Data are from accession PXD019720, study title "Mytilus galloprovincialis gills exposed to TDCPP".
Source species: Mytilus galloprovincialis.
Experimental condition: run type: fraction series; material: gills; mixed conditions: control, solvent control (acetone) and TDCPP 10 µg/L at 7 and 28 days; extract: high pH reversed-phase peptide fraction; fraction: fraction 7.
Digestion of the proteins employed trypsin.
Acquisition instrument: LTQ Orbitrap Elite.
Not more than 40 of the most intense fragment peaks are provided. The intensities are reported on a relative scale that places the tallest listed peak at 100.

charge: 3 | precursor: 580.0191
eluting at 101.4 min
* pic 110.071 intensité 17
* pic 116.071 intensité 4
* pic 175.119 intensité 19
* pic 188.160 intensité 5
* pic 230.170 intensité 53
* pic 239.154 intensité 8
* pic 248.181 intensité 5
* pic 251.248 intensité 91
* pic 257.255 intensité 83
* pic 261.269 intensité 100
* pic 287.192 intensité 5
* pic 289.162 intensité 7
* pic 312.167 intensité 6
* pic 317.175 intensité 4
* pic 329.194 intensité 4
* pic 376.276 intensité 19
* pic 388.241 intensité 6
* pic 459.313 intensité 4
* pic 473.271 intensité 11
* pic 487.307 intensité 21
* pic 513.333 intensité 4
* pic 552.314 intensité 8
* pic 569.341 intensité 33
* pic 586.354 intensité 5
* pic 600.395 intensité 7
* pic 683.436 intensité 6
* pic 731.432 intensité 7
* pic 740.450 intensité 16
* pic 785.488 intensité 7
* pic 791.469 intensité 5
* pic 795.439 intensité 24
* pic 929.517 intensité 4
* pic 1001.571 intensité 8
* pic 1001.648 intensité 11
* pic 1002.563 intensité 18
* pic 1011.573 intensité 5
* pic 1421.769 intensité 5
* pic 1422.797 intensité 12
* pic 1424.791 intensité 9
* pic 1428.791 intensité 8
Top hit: [TMT6plex]-GWIK[TMT6plex]PEPPVTR, very strong, 99%
Modified residues: a TMT 6/10/11-plex tag on the N-terminus and a TMT 6/10/11-plex tag on K4; Calculated mass: 1737.0343 Da; Mass error: +0.7 ppm; Explained intensity: 24%; Bonds covered: 6 of 10; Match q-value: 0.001; Protein match: Glutamate synthase (NADPH/NADH) (MGAL_10B036620, A0A8B6CAD4); Protein positions: 385-395; Organism: Mytilus galloprovincialis; Neutral mass: 1737.035 Da; Order not fixed by the main ion series: P5-E6, P7-T10
Peak labels: 175.12: y1 | 569.34: y5 | 795.44: y7 | 287.19: b1 | 473.27: b2 | 586.35: b3 | 552.31: y5-NH3 | 230.17: whole tag